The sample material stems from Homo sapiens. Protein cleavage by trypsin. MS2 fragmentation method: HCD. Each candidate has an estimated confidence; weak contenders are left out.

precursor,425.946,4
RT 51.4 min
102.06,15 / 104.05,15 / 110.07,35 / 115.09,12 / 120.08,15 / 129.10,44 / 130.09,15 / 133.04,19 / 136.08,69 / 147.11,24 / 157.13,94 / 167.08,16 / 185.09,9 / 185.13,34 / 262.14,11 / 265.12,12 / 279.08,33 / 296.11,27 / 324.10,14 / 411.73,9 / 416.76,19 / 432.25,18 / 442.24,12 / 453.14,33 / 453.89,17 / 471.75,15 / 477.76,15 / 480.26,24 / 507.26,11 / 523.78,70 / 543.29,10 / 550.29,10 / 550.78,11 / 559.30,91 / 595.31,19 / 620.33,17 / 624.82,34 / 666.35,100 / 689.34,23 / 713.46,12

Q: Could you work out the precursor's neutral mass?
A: Neutral mass: 1699.755 Da; formula: (m/z − 1.00728) × 4.

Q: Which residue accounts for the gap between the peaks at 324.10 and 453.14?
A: The separation is 129.04, consistent with glutamate (E) at residue mass 129.04.

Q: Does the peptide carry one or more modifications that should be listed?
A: Yes: carbamidomethylation on C1.

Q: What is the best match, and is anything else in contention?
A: C(+57.02)YEMASHLRRSQY
Confidence: near certain, 99%

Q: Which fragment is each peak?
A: E immonium 102.06; M immonium 104.05; H immonium 110.07; a1 133.04; Y immonium 136.08; a2 296.11; b2 324.10; y6^2 411.73; b3 453.14; y7-NH3^2 471.75; y7^2 480.26; y8^2 523.78; y9-H2O^2 550.29; y9-NH3^2 550.78; y9^2 559.30; y10^2 624.82; y11^2 689.34